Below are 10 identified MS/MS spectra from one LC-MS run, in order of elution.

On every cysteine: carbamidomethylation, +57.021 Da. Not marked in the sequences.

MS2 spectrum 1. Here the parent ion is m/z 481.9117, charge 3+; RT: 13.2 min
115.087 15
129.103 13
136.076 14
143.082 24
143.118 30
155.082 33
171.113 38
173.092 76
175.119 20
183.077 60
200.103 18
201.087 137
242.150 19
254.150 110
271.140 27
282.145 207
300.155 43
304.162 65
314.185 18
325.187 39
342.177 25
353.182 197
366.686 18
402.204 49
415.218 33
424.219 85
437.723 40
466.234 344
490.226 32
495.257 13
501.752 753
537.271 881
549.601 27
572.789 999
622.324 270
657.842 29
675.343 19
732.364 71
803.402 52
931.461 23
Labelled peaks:
| m/z | ion |
|---|---|
| 572.789 | y13 2+ |
| 537.271 | y12 2+ |
| 501.752 | y11 2+ |
| 466.234 | y10 2+ |
| 622.324 | y14 2+ |
| 282.145 | b3-H2O |
| 353.182 | b4-H2O |
| 201.087 | b2 |
| 424.219 | b5-H2O |
| 173.092 | a2 |
| 732.364 | y7 |
| 304.162 | y2 |
| 183.077 | b2-H2O |
| 803.402 | y8 |
| 402.204 | y8 2+ |
| 300.155 | b3 |
| 437.723 | y9 2+ |
| 171.113 | internal-AV |
| 415.218 | y14 3+ |
| 490.226 | y4 |
| 143.118 | internal-AV-CO |
| 657.842 | y15 2+ |
| 271.140 | internal-AAAG |
| 143.082 | internal-AA |
| 931.461 | y10 |
| 175.119 | y1 |
| 242.150 | internal-AVA |
| 675.343 | y6 |
| 366.686 | y7 2+ |
| 200.103 | internal-AAG |
| 314.185 | internal-AGGK |
| 115.087 | internal-AA-CO |
| 495.257 | b6-H2O |
Best hit: EAVAAAGAAGGKGEER
Confidence: 99%
Order not shown by the fragments: G11-K12, G13-E14

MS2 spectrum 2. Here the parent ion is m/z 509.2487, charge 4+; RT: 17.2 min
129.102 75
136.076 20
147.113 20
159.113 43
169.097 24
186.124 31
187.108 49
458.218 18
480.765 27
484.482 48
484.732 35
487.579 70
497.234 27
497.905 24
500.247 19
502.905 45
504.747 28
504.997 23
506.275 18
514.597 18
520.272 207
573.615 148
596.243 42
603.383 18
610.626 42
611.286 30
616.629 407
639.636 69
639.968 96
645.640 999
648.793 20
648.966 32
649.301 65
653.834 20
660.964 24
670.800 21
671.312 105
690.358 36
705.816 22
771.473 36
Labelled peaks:
| m/z | ion |
|---|---|
| 645.640 | y15 3+ |
| 616.629 | y14 3+ |
| 520.272 | y12 3+ |
| 573.615 | y13 3+ |
| 187.108 | b2 |
| 484.482 | y15 4+ |
| 159.113 | a2 |
| 484.732 | y15 4+ M+1 |
| 504.747 | p-H2O 4+ |
| 169.097 | b2-H2O |
| 504.997 | p-NH3 4+ |
| 136.076 | Y immonium |
| 506.275 | y4 |
Best hit: VSECPHTYQNRRPFSR
Confidence: 90%
Order not shown by the fragments: P5-R12, P13-R16

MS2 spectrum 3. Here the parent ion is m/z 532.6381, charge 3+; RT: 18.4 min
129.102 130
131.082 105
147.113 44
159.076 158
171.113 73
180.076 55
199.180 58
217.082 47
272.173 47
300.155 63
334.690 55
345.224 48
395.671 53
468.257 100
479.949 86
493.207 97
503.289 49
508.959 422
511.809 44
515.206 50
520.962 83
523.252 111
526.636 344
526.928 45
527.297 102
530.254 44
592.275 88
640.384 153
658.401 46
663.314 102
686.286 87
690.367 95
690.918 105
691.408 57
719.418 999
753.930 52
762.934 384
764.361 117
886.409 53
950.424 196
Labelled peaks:
| m/z | ion |
|---|---|
| 719.418 | y14 2+ |
| 508.959 | y15 3+ |
| 762.934 | y15 2+ |
| 526.636 | p-H2O 3+ |
| 159.076 | b2 |
| 640.384 | y12 2+ |
| 131.082 | a2 |
| 479.949 | y14 3+ |
| 171.113 | internal-LG |
| 753.930 | y15-H2O 2+ |
| 345.224 | y3 |
| 658.401 | y6 |
| 511.809 | y10 2+ |
Best hit: ASGTTRPGPLGQKGLR
Confidence: 90%
Order not shown by the fragments: G3-T4, T5-R6, P7-L10, G11-K13, G14-R16

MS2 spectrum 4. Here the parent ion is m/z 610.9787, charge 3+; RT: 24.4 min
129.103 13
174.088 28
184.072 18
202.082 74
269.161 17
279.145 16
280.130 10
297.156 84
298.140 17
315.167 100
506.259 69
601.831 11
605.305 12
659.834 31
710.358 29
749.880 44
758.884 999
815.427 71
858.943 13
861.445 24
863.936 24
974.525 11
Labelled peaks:
| m/z | ion |
|---|---|
| 758.884 | y13 2+ |
| 315.167 | b3 |
| 297.156 | b3-H2O |
| 202.082 | b2 |
| 815.427 | y14 2+ |
| 506.259 | y13 3+ |
| 749.880 | y13-H2O 2+ |
| 659.834 | y11 2+ |
| 710.358 | y12 2+ |
| 174.088 | a2 |
| 861.445 | y7 |
| 184.072 | b2-H2O |
| 298.140 | b3-NH3 |
| 129.103 | y1-H2O |
| 858.943 | y15 2+ |
| 605.305 | p-NH3 3+ |
| 974.525 | y8 |
Best hit: NSIPTSEQLTEQERAK
Confidence: 90%
Order not shown by the fragments: S6-Q8, T10-K16

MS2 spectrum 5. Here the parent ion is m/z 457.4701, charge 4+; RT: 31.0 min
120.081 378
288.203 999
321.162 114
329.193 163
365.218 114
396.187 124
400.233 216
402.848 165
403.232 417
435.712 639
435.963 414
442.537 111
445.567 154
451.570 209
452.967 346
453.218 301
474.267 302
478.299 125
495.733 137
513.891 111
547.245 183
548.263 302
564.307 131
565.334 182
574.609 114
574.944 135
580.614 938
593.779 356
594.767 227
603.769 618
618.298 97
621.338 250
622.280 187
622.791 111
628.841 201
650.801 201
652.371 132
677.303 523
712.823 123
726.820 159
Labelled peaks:
| m/z | ion |
|---|---|
| 288.203 | y2 |
| 580.614 | y15 3+ |
| 435.712 | y15 4+ |
| 603.769 | b11 2+ |
| 677.303 | b12 2+ |
| 403.232 | y3 |
| 435.963 | y15 4+ M+1 |
| 120.081 | F immonium |
| 593.779 | y10 2+ |
| 452.967 | p-H2O 4+ |
| 474.267 | y4 |
| 548.263 | y14 3+ |
| 453.218 | p-NH3 4+ |
| 621.338 | y5 |
| 594.767 | b11-H2O 2+ |
| 650.801 | y12 2+ |
| 402.848 | b11 3+ |
| 495.733 | b9 2+ |
| 396.187 | y10 3+ |
| 712.823 | b13 2+ |
| 321.162 | b6 2+ |
| 513.891 | b14 3+ |
Best hit: SPRWGGPDHSEFADLR
Confidence: 99%
Order not shown by the fragments: R3-W4, P7-H9, S10-E11, L15-R16

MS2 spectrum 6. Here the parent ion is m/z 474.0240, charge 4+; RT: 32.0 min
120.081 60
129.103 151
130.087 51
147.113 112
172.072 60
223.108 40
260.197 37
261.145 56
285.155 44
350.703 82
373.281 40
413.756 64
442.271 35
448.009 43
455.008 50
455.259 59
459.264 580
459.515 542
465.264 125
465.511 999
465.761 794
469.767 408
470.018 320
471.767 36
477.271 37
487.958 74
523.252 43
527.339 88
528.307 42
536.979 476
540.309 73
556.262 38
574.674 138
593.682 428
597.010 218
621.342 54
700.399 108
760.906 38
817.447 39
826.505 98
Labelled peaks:
| m/z | ion |
|---|---|
| 536.979 | y13 3+ |
| 593.682 | y15 3+ |
| 469.767 | p-NH3 4+ |
| 470.018 | p-NH3 4+ M+1 |
| 129.103 | y1-H2O |
| 574.674 | y14 3+ |
| 147.113 | y1 |
| 826.505 | y7 |
| 527.339 | y9 2+ |
| 487.958 | y12 3+ |
| 413.756 | y7 2+ |
| 172.072 | b2 |
| 120.081 | F immonium |
| 130.087 | y1-NH3 |
| 285.155 | b3 |
| 373.281 | y3 |
| 817.447 | b14 2+ |
| 760.906 | b13 2+ |
| 556.262 | internal-FHRD |
| 260.197 | y2 |
| 442.271 | y11 3+ |
Best hit: NGIFHRDVKPENILIK
Confidence: 99%
Order not shown by the fragments: R6-D7, V8-K9, P10-I13

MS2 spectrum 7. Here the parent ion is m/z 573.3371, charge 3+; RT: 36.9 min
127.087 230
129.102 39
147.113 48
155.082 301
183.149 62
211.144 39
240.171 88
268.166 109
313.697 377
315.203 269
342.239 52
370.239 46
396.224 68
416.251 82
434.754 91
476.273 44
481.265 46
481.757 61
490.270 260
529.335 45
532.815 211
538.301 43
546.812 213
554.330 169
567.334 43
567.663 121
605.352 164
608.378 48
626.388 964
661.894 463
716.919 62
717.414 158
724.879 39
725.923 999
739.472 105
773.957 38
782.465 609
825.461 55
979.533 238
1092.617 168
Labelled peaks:
| m/z | ion |
|---|---|
| 725.923 | y13 2+ |
| 626.388 | y6 |
| 782.465 | y14 2+ |
| 661.894 | y12 2+ |
| 313.697 | y6 2+ |
| 155.082 | b2 |
| 315.203 | y3 |
| 490.270 | b9 2+ |
| 979.533 | b9 |
| 127.087 | a2 |
| 546.812 | b10 2+ |
| 554.330 | y15 3+ |
| 1092.617 | b10 |
| 605.352 | y11 2+ |
| 717.414 | y13-NH3 2+ |
| 567.663 | p-NH3 3+ |
| 268.166 | b3 |
| 739.472 | y7 |
| 240.171 | a3 |
| 416.251 | y4 |
| 396.224 | b4 |
| 716.919 | y13-H2O 2+ |
| 183.149 | internal-PI-CO |
| 481.757 | b9-NH3 2+ |
| 147.113 | y1 |
| 608.378 | y6-H2O |
| 481.265 | b9-H2O 2+ |
| 370.239 | y7 2+ |
| 529.335 | y5 |
| 538.301 | b10-NH3 2+ |
| 567.334 | p-H2O 3+ |
| 211.144 | internal-PI |
| 129.102 | y1-H2O |
| 773.957 | y14-NH3 2+ |
Best hit: GPIQLREGQLPLTPAK
Confidence: 99%
Order not shown by the fragments: R6-Q9, P14-A15

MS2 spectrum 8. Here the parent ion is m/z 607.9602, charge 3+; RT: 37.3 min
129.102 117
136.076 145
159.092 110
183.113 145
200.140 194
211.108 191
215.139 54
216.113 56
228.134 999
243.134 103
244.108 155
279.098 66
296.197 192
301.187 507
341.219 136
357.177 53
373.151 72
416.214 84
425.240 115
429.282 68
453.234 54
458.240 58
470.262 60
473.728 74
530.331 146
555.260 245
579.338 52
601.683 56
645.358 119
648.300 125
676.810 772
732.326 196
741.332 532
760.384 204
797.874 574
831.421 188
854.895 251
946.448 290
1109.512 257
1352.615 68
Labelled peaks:
| m/z | ion |
|---|---|
| 228.134 | b2 |
| 676.810 | y12 2+ |
| 797.874 | y14 2+ |
| 741.332 | y13 2+ |
| 301.187 | y3 |
| 946.448 | y9 |
| 1109.512 | y10 |
| 854.895 | y15 2+ |
| 555.260 | y10 2+ |
| 760.384 | y7 |
| 732.326 | y13-H2O 2+ |
| 200.140 | a2 |
| 211.108 | b2-NH3 |
| 831.421 | y8 |
| 244.108 | internal-GW |
| 530.331 | y5 |
| 136.076 | Y immonium |
| 341.219 | b3 |
| 648.300 | y11 2+ |
| 645.358 | y6 |
| 129.102 | y1-H2O |
| 159.092 | W immonium |
| 243.134 | internal-IE |
| 416.214 | y8 2+ |
| 473.728 | y9 2+ |
| 373.151 | internal-EGW |
| 429.282 | y4 |
| 1352.615 | y12 |
| 279.098 | internal-YD |
| 470.262 | b4 |
| 216.113 | internal-GW-CO |
| 215.139 | internal-IE-CO |
| 453.234 | b4-NH3 |
| 357.177 | internal-NIE |
Best hit: LNIEGWYDADDTKPGK
Confidence: 99%
Order not shown by the fragments: P14-K16

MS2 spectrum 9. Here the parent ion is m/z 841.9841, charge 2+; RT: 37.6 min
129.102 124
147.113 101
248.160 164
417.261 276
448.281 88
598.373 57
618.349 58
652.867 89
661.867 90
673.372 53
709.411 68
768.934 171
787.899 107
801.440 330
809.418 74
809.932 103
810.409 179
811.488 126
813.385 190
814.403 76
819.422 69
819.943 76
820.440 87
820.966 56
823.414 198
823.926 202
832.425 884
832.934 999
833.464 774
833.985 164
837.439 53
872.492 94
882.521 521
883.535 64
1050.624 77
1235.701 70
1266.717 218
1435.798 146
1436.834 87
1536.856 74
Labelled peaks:
| m/z | ion |
|---|---|
| 833.464 | p-NH3 2+ |
| 882.521 | b8 |
| 801.440 | y8 |
| 417.261 | b3 |
| 1266.717 | y13 |
| 768.934 | b15 2+ |
| 248.160 | y2 |
| 1435.798 | b14 |
| 811.488 | b7 |
| 129.102 | y1-H2O |
| 147.113 | y1 |
| 872.492 | y9 |
| 661.867 | b13 2+ |
| 652.867 | b13-H2O 2+ |
| 448.281 | y4 |
| 1050.624 | b10 |
| 1536.856 | b15 |
| 1235.701 | b12 |
| 709.411 | b14-H2O 2+ |
| 618.349 | b12 2+ |
Best hit: RFLPPSLAPAGQSLTK
Confidence: 99%
Order not shown by the fragments: R1-L3, P4-L7, P9-A10, G11-Q12

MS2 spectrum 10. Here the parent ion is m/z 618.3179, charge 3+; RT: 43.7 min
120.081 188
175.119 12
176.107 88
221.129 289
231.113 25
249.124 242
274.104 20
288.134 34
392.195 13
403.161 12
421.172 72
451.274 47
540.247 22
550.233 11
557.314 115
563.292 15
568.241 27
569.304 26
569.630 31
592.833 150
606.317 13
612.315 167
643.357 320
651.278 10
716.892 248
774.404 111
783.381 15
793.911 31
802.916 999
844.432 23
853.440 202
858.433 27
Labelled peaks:
| m/z | ion |
|---|---|
| 802.916 | y14 2+ |
| 643.357 | y11 2+ |
| 221.129 | a2 |
| 716.892 | y12 2+ |
| 249.124 | b2 |
| 853.440 | y15 2+ |
| 120.081 | F immonium |
| 612.315 | p-H2O 3+ |
| 592.833 | y10 2+ |
| 557.314 | y9 2+ |
| 774.404 | y13 2+ |
| 421.172 | b4 |
| 451.274 | y7 2+ |
| 288.134 | b3-H2O |
| 793.911 | y14-H2O 2+ |
| 568.241 | b5 |
| 231.113 | b2-H2O |
| 844.432 | y15-H2O 2+ |
| 540.247 | a5 |
| 274.104 | internal-TGD |
| 403.161 | b4-H2O |
| 175.119 | y1 |
| 550.233 | b5-H2O |
| 651.278 | b6-H2O |
Best hit: FTGDFTAPDLVCRVVR
Confidence: 99%
Order not shown by the fragments: P8-D9, L10-V15

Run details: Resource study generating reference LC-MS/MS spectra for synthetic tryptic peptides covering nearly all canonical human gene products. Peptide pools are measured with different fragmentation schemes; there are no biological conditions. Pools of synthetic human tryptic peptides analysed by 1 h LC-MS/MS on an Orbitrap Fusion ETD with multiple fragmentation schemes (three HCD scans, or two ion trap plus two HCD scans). Conditions of this sample: run type: standard. Fragmentation mode: HCD. Origin: chemical peptide synthesis.